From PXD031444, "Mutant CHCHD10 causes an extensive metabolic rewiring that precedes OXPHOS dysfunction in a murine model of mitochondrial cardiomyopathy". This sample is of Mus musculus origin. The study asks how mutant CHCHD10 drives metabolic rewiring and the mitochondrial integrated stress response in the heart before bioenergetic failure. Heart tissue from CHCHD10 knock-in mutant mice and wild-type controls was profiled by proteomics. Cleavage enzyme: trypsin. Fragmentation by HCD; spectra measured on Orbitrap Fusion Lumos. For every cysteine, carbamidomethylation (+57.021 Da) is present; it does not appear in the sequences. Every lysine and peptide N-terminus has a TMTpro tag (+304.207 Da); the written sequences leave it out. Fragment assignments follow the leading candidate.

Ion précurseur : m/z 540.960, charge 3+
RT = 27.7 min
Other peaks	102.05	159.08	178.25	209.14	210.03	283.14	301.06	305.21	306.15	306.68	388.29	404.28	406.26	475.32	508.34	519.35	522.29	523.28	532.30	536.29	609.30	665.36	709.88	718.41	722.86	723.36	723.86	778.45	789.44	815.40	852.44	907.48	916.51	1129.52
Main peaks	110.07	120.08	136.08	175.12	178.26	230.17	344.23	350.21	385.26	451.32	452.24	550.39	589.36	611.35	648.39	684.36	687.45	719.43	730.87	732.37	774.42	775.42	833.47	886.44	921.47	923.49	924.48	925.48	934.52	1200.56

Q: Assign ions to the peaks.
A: y1 175.12, y3 385.26, y7++ 452.24, y10++ 609.30, b1 404.28, b2 475.32, b3 589.36, b4 718.41, b5 789.44, y5-NH3 684.36, y6-NH3 815.40, y7-NH3 886.44, y9-NH3 1129.52, y10-NH3 1200.56, imm. E 102.05, tag ion 305.21

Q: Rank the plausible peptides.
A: VANEAMCRPIR 0.99

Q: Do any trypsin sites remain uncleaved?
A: The peptide contains none.

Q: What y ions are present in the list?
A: y1, y3, y7 and y10.

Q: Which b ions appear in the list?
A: b1, b2, b3, b4 and b5.

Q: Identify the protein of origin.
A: 5-oxoprolinase (Oplah, Q8K010), residues 460 to 470.